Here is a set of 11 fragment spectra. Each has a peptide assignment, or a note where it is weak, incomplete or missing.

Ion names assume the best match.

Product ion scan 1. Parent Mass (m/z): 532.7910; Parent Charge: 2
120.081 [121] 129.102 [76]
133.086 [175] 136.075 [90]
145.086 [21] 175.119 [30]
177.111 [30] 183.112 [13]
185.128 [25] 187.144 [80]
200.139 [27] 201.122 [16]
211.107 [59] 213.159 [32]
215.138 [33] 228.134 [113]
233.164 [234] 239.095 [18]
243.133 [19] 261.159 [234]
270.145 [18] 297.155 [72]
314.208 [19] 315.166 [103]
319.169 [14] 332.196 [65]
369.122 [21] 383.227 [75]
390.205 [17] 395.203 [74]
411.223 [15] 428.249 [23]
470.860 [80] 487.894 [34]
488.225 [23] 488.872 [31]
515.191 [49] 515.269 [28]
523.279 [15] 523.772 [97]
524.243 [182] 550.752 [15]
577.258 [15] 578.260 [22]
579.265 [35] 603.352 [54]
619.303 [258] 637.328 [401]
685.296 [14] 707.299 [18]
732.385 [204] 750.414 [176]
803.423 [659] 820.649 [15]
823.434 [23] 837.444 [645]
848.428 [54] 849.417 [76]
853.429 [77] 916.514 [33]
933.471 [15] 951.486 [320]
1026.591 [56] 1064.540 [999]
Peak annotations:
136.075: imm Y
175.119: y1
200.139: a2
211.107: b2-NH3
228.134: b2
297.155: b3-H2O
314.208: SLL internal
315.166: b3
319.169: y5++
395.203: y3
411.223: b4-NH3
428.249: b4
524.243: y4
637.328: y5
750.414: y6
837.444: y7
933.471: y8-H2O
951.486: y8
Possible peptides:
  INSLLEYGR (0.99)
Precursor mass error: +1.2 ppm; Protein match: Rho GTPase-activating protein 11A (Arhgap11a, Q80Y19); Measured neutral mass: 1063.567 Da

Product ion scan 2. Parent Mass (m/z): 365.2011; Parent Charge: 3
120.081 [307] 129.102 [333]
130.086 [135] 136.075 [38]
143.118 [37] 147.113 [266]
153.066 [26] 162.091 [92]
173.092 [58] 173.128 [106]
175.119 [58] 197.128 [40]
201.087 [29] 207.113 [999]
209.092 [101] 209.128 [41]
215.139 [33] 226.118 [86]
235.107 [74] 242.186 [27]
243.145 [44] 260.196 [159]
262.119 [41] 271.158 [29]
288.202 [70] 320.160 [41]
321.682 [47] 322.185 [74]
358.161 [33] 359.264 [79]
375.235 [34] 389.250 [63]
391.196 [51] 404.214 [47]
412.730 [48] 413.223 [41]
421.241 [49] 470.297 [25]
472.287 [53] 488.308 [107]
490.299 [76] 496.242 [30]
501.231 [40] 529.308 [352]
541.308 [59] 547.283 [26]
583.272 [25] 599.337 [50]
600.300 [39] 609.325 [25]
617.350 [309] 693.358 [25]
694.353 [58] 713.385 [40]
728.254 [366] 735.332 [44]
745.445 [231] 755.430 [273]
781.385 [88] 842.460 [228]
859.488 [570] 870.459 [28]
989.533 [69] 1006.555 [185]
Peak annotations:
120.081: imm F
129.102: y1-H2O
130.086: y1-NH3
147.113: y1
207.113: a2
235.107: b2
242.186: y2-H2O
243.145: NK internal
260.196: y2
262.119: FN internal
358.161: EEV internal
359.264: y3
421.241: y7-H2O++
470.297: y4-H2O
488.308: y4
501.231: NKEE internal
599.337: y5-H2O
617.350: y5
735.332: b6
745.445: y6
842.460: y7-NH3
859.488: y7
989.533: y8-NH3
1006.555: y8
Possible peptides:
  SFNKEEVLK (0.99)
Precursor mass error: -0.0 ppm; Protein match: T-cell-specific guanine nucleotide triphosphate-binding protein 1 (Tgtp1, Q62293); Measured neutral mass: 1092.581 Da

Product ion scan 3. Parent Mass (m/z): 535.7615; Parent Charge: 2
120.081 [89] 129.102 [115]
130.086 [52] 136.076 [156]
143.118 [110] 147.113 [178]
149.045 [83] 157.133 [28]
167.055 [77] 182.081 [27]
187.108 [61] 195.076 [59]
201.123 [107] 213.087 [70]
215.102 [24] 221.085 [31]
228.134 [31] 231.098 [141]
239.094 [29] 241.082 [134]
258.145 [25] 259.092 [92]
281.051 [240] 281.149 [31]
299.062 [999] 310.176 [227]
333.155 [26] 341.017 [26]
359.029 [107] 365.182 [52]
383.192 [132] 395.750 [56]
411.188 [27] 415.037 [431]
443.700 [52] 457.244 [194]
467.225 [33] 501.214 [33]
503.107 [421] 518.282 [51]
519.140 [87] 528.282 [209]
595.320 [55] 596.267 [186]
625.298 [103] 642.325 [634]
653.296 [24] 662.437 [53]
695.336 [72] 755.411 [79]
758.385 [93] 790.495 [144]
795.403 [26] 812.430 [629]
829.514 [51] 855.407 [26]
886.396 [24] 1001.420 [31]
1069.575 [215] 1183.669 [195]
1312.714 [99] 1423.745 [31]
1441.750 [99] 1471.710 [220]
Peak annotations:
120.081: imm F
129.102: y1-H2O
130.086: y1-NH3
136.076: imm Y
147.113: y1
231.098: a2
241.082: b2-H2O
259.092: b2
310.176: y2
333.155: NAF internal
411.188: b4-H2O
457.244: y3
528.282: y4
596.267: b6-H2O
625.298: y5-NH3
642.325: y5
755.411: y6
795.403: y7-NH3
812.430: y7
Possible peptides:
  EEGLNAFYK (0.99)
Precursor mass error: +0.4 ppm; Protein match: Solute carrier family 25 member 3 (Slc25a3, Q8VEM8); Measured neutral mass: 1069.508 Da

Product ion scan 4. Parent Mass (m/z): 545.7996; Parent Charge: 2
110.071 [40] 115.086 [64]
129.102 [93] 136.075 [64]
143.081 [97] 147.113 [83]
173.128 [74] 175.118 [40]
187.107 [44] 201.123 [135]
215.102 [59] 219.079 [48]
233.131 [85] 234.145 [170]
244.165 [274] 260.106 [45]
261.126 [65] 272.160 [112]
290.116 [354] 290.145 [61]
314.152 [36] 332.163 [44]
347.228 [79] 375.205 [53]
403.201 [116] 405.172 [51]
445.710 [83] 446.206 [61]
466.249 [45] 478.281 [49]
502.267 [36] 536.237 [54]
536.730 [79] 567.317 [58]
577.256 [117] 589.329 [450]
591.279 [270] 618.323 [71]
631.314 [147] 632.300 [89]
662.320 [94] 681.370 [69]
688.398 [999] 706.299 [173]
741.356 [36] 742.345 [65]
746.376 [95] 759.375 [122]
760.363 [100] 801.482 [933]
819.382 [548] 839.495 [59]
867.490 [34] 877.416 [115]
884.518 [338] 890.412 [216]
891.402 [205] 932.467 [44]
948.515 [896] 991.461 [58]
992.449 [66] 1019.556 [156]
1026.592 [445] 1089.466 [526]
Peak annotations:
115.086: a2
129.102: y1-H2O
143.081: b2
147.113: y1
173.128: LS-CO internal
201.123: LS internal
219.079: AM[+15.9949] internal
233.131: M[+15.9949]I-CO internal
234.145: y2
261.126: M[+15.9949]I internal
290.116: b3
332.163: AM[+15.9949]I internal
347.228: y3
375.205: a4
403.201: b4
466.249: y8-NH3++
502.267: b5
589.329: y5
688.398: y6
801.482: y7
884.518: y8-CH4SO
948.515: y8
1019.556: y9
Possible peptides:
  AAM[+15.9949]IVNQLSK (0.99)
Precursor mass error: -0.5 ppm; Protein match: Junction plakoglobin (Jup, Q02257); Measured neutral mass: 1089.585 Da

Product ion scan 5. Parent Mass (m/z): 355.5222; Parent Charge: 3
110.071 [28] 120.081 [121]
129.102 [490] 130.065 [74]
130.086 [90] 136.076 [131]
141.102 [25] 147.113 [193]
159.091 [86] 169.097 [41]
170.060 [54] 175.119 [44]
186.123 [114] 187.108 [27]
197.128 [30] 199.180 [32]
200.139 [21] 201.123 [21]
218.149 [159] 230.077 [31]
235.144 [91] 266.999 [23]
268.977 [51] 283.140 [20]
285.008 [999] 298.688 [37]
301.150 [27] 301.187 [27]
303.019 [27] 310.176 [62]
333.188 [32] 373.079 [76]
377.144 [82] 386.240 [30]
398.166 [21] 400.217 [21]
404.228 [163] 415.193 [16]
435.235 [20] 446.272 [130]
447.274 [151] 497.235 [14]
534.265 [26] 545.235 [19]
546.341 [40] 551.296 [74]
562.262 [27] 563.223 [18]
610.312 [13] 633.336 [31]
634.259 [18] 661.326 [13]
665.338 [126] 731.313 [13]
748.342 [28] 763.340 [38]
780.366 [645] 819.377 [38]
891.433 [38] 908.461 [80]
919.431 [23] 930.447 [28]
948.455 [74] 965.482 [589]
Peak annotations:
120.081: imm F
129.102: a2
130.086: y1-NH3
147.113: y1
159.091: imm W
186.123: GK internal
200.139: y2-H2O
201.123: y2-NH3
218.149: y2
230.077: DN internal
301.150: GKD internal
377.144: DNF internal
400.217: b4
404.228: y3
415.193: GKDN internal
497.235: b5-NH3
534.265: y4-NH3
551.296: y4
563.223: DNFW internal
633.336: a6
661.326: b6
665.338: y5
763.340: y6-NH3
780.366: y6
891.433: y7-NH3
908.461: y7
948.455: y8-NH3
965.482: y8
Possible peptides:
  VGKDNFWAK (0.99)
Precursor mass error: -0.3 ppm; Protein match: Drebrin-like protein (Dbnl, Q62418); Measured neutral mass: 1063.545 Da

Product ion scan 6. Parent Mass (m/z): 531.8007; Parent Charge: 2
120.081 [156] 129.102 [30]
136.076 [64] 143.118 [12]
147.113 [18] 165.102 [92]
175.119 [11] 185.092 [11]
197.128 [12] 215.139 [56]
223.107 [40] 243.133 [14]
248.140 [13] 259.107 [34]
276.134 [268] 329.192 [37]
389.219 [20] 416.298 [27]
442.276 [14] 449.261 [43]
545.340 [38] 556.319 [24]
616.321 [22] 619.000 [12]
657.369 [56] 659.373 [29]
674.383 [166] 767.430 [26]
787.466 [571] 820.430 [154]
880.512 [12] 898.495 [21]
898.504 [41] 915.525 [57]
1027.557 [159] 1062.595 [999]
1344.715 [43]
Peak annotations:
120.081: imm F
129.102: y1-H2O
147.113: y1
215.139: LE-CO internal
243.133: LE internal
248.140: a2
259.107: b2-NH3
276.134: b2
389.219: b3
416.298: y3
449.261: y7-H2O++
545.340: y4
674.383: y5
787.466: y6
915.525: y7
1062.595: precursor
Possible peptides:
  FQLEELRK (0.99)
Precursor mass error: -0.1 ppm; Protein match: Ataxin-2-like protein (Atxn2l, Q7TQH0); Measured neutral mass: 1061.587 Da

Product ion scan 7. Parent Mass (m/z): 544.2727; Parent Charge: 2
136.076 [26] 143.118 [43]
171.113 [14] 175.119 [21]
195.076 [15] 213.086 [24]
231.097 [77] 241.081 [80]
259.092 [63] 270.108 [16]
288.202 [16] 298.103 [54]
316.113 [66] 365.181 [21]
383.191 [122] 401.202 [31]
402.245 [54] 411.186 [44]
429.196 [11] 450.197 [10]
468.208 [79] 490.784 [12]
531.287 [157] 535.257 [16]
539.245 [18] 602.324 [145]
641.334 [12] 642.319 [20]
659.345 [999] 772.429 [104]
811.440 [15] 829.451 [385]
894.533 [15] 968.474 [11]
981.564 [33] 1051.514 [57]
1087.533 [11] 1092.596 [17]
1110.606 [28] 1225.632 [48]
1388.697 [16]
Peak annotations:
143.118: GL-CO internal
171.113: GL internal
175.119: y1
231.097: a2
241.081: b2-H2O
259.092: b2
288.202: y2
298.103: b3-H2O
316.113: b3
401.202: a4
402.245: y3
411.186: b4-H2O
429.196: b4
468.208: b5-H2O
531.287: y4
539.245: b6-H2O
602.324: y5
641.334: y6-H2O
642.319: y6-NH3
659.345: y6
772.429: y7
811.440: y8-H2O
829.451: y8
1087.533: precursor
Possible peptides:
  EEGLGAENLR (0.99)
Precursor mass error: +0.3 ppm; Protein match: Acetyl-CoA carboxylase 1 (Acaca, Q5SWU9); Measured neutral mass: 1086.531 Da

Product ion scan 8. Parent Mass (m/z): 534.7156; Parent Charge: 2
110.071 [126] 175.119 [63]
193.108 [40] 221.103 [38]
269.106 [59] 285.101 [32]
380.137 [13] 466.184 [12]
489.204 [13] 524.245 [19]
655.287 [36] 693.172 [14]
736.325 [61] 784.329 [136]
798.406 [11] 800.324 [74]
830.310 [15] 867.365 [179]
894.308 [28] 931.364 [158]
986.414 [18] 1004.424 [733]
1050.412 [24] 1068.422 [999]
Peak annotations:
110.071: imm H
175.119: y1
269.106: b2
380.137: b3-H2O
466.184: y7++
524.245: y4
736.325: y6-CH4SO
800.324: y6
830.310: b7-CH4SO
867.365: y7-CH4SO
894.308: b7
931.364: y7
1068.422: precursor
Possible peptides:
  HMEM[+15.9949]YADR (0.50)
  HM[+15.9949]EMYADR (0.45)
Protein match: Acetyl-CoA carboxylase 1 (Acaca, Q5SWU9); Measured neutral mass: 1067.417 Da

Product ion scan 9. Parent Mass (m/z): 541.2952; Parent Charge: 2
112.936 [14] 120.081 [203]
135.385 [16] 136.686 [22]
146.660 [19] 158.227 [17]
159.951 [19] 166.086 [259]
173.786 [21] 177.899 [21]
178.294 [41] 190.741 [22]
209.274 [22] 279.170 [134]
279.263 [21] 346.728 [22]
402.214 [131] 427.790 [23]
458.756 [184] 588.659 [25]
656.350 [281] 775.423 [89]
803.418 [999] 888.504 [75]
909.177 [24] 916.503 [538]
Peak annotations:
120.081: imm F
166.086: y1
279.170: y2
402.214: b7++
458.756: b8++
656.350: b6
775.423: a7
803.418: b7
888.504: a8
916.503: b8
Possible peptides:
  NPPLPHFIF (0.70)
Measured neutral mass: 1080.576 Da

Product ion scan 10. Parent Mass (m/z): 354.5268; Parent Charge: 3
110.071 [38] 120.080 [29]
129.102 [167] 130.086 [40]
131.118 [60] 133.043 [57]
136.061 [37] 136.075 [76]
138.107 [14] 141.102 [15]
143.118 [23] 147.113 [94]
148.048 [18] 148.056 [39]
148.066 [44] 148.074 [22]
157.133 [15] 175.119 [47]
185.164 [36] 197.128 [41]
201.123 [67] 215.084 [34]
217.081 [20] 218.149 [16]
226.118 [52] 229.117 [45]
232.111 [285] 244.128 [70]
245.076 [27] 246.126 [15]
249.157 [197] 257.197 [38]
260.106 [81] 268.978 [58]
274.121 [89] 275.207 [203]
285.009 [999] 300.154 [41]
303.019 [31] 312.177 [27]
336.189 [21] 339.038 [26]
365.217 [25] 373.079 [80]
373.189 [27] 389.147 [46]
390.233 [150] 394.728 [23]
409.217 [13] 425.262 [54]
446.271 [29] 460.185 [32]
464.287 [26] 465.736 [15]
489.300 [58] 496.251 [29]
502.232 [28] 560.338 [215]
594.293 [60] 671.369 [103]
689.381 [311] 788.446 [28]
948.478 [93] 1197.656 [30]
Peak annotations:
129.102: y1-H2O
130.086: y1-NH3
133.043: imm C(cam)
138.107: y2++
147.113: y1
246.126: a2
257.197: y2-H2O
274.121: b2
275.207: y2
300.154: VEA internal
336.189: y6-H2O++
373.189: b3
389.147: C[+57.0215]VE internal
390.233: y3
394.728: y7++
460.185: C[+57.0215]VEA internal
465.736: y8-H2O++
489.300: y4
502.232: b4
560.338: y5
671.369: y6-H2O
689.381: y6
788.446: y7
948.478: y8
Possible peptides:
  LC[+57.0215]VEAVDKK (0.99)
Precursor mass error: -0.1 ppm; Protein match: ArhGAP9 (Arhgap9, Q1HDU4); Measured neutral mass: 1060.559 Da

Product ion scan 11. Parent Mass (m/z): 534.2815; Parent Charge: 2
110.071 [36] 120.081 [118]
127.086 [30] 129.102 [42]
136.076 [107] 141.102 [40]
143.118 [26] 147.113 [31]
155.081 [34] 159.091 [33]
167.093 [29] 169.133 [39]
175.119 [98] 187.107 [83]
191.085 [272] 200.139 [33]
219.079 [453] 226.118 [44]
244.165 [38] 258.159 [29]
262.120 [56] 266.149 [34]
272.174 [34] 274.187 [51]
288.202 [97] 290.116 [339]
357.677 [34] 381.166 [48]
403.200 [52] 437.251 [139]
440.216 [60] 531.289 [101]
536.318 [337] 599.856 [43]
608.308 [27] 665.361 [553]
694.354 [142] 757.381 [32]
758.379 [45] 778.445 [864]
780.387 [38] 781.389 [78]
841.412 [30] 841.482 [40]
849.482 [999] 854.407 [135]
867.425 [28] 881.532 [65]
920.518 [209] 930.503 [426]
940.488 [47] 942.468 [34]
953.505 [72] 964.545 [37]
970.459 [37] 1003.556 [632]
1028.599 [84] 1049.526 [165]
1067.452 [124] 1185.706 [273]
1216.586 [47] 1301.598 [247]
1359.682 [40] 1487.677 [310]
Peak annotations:
136.076: imm Y
155.081: b2-CH4SO
175.119: y1
191.085: a2
219.079: b2
226.118: b3-CH4SO
262.120: a3
274.187: y2
290.116: b3
403.200: b4
437.251: y3
536.318: y4
665.361: y5
778.445: y6
849.482: y7
920.518: y8
Possible peptides:
  M[+15.9949]AALEVYVR (0.99)
Precursor mass error: +0.3 ppm; Protein match: Acetyl-CoA carboxylase 1 (Acaca, Q5SWU9); Measured neutral mass: 1066.548 Da

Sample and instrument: This sample is of Mus musculus origin. Proteins were cut into peptides with trypsin. Instrument used: Orbitrap Fusion Lumos. Fragment peaks have been charge-reduced to 1+ wherever their charge could be determined.